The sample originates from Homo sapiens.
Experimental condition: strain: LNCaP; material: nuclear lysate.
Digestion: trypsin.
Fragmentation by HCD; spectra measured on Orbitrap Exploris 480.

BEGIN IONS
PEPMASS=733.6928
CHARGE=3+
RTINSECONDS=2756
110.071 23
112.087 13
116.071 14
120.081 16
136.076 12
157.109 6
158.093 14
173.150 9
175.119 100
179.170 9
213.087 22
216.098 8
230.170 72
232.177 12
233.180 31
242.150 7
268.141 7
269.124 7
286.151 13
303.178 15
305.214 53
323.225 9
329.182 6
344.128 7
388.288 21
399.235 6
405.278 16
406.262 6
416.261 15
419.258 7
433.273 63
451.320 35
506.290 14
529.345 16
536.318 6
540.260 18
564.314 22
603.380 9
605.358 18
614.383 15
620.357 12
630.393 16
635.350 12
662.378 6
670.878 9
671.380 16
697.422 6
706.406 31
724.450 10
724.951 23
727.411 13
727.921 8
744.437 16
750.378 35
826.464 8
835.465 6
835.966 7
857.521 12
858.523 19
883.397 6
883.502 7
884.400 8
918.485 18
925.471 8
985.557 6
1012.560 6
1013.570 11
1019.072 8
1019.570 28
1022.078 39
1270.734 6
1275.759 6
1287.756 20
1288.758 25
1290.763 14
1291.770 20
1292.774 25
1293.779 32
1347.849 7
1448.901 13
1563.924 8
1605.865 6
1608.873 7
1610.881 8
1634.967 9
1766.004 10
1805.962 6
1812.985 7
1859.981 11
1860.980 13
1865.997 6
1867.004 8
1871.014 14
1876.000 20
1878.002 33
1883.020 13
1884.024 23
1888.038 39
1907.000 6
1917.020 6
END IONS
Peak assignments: y(1) at 451.320, y(2) at 614.383, b(1) at 419.258, b(2) at 506.290, b(3) at 605.358, b(4) at 706.406, b(6) at 918.485, y(3)-H2O at 727.411, imm Y at 136.076, whole tag at 305.214
Sequences that fit:
1) [TMTpro]-NSVTPDMM[Oxidation]EEMYK[TMTpro], very low, 35%
2) [TMTpro]-NSVTPDM[Oxidation]MEEMYK[TMTpro], very low, 30%
3) [TMTpro]-NSVTPDMMEEM[Oxidation]YK[TMTpro], very low, 20%
Localization is not certain.
Protein: Large ribosomal subunit protein uL18 (RPL5, P46777) | Residues: 229-241 | Taxon: Homo sapiens